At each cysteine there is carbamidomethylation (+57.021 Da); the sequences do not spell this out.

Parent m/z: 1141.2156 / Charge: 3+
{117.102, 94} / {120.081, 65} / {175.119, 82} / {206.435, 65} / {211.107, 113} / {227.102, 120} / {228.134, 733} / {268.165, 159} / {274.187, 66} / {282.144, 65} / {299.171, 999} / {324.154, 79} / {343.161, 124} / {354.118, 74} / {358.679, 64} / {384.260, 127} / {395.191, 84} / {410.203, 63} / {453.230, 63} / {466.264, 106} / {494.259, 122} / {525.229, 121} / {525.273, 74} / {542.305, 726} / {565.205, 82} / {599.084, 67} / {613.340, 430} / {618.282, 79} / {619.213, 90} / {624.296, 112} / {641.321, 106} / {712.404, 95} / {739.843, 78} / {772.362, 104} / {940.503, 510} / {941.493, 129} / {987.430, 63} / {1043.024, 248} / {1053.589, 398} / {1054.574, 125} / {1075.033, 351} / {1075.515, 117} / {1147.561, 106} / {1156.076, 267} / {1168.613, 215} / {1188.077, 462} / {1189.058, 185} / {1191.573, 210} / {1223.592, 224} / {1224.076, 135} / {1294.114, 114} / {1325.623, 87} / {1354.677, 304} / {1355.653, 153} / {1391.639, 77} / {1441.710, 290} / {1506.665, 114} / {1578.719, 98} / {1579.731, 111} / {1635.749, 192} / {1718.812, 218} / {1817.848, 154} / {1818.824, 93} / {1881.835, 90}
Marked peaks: 120.08 -> immonium F | 175.12 -> y(1) | 211.11 -> b(2)-NH3 | 227.10 -> int(PE) | 228.13 -> b(2) | 268.17 -> int(PAV) | 274.19 -> y(2) | 282.14 -> b(3)-NH3 | 299.17 -> b(3) | 324.15 -> int(PEP) | 343.16 -> int(LND) | 395.19 -> int(APEP) | 494.26 -> int(PEPAV) | 525.27 -> y(5)-NH3 | 542.31 -> y(5) | 613.34 -> y(6) | 624.30 -> b(6)-NH3 | 641.32 -> b(6) | 712.40 -> y(7) | 772.36 -> b(7) | 940.50 -> y(9) | 1043.02 -> y(21)-CH4SO²⁺ | 1053.59 -> y(10) | 1075.03 -> y(21)²⁺ | 1156.08 -> y(23)-CH4SO²⁺ | 1168.61 -> y(11) | 1188.08 -> y(23)²⁺ | 1223.59 -> y(24)²⁺ | 1354.68 -> y(13) | 1441.71 -> y(14)
Top hit: VQALNDMGFAPEPAVVM[Oxidation]GHSGEDLPMVAPGNVR
Match probability: 0.99
Modifications: oxidation on M17
Protein match: Neuronal cell adhesion molecule (NRCAM, Q92823)
Protein positions: 821-853
Organism: Homo sapiens

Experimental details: Sample organism: Homo sapiens. Sample conditions: clinical group: histologically normal; time: adult; material: retina; extract: basic reversed-phase peptide fractionation; method: basic reversed-phase fractionation, LTQ Orbitrap Elite; fraction: 17. Proteolysis was carried out with trypsin. Fragmentation by HCD.